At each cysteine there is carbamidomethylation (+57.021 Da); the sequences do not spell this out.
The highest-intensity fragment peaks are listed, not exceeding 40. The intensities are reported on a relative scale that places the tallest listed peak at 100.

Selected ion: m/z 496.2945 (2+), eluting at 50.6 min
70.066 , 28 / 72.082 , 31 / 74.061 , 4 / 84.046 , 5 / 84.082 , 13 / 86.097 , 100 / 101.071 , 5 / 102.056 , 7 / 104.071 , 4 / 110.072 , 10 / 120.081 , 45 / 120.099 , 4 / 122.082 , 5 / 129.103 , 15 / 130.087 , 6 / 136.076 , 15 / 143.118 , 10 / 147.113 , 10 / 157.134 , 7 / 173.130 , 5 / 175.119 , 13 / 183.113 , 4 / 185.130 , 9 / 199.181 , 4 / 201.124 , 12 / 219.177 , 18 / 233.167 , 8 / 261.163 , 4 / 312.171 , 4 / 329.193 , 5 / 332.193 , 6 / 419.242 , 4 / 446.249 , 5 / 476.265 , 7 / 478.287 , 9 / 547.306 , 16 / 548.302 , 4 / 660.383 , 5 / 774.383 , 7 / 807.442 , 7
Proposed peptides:
1. LAFLAFPGR [0.99]
Modifications: none | Calculated mass: 990.5651 Da | Organism: Homo sapiens | Neutral mass: 990.574 Da | Stretches of unproven order: L1-A2, P7-G8
Annotated peaks: 86.097 -> Imm-L/I, 120.081 -> Imm-F, 70.066 -> Imm-P, 547.306 -> y5+, 175.119 -> y1+, 185.130 -> b2+, 157.134 -> a2+, 807.442 -> y7+, 476.265 -> y4+, 332.193 -> b3+, 660.383 -> y6+, 329.193 -> y3+, 312.171 -> y3-NH3+

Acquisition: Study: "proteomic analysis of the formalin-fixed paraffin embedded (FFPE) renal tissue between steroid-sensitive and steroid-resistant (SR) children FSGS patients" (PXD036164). Derived from Homo sapiens. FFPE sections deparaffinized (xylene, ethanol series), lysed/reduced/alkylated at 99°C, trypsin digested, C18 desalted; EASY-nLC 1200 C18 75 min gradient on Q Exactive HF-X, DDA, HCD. Sample conditions: material: kidney biopsy, formalin-fixed paraffin-embedded; clinical group: focal segmental glomerulosclerosis (children). Proteins were subjected to digestion with trypsin. The experiment used HCD for fragmentation.